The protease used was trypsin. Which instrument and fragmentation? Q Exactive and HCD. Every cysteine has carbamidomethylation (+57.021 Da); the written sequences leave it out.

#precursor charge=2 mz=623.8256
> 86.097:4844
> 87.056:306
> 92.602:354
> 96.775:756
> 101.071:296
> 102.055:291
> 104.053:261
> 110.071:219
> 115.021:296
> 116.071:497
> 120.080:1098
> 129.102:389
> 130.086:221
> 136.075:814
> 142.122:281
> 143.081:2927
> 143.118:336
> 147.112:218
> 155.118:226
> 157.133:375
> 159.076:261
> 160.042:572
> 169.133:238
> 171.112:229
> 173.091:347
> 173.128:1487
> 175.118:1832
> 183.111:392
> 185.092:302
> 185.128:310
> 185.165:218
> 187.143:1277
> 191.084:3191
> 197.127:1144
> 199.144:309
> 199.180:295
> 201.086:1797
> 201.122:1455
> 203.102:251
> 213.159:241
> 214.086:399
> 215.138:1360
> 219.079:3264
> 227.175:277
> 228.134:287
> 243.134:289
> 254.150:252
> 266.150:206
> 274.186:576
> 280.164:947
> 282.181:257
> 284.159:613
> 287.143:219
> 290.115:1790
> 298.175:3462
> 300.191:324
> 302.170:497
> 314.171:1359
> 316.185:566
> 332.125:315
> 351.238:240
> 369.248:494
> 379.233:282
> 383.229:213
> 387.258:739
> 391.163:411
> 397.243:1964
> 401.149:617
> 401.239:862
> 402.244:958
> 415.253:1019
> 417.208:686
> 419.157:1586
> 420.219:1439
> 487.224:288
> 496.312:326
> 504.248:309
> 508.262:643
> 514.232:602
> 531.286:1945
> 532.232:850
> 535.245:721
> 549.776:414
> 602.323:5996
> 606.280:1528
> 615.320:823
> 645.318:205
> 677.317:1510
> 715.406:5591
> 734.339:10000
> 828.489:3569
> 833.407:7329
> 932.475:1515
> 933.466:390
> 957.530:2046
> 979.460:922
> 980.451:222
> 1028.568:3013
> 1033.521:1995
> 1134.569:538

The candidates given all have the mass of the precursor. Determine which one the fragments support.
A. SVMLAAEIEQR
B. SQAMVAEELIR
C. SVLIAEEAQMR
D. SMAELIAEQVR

SMAELIAEQVR, listed as D. A count of matched b and y ions gives 1 for A, 1 for B, 2 for C and 12 for D.

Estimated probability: 90%
Could also be: AM(ox)AELIAEQVR 10%
Fragment ions (first sequence): [(86.097, "Imm-L/I"), (101.071, "Imm-Q"), (102.055, "Imm-E"), (104.053, "Imm-M"), (175.118, "y1"), (191.084, "a2"), (219.079, "b2"), (274.186, "y2"), (290.115, "b3"), (314.171, "int(AEL)"), (332.125, "int(MAE)"), (391.163, "a4"), (401.149, "b4-H2O"), (402.244, "y3"), (419.157, "b4"), (514.232, "b5-H2O"), (531.286, "y4"), (602.323, "y5"), (715.406, "y6"), (828.489, "y7"), (957.530, "y8"), (1028.568, "y9")]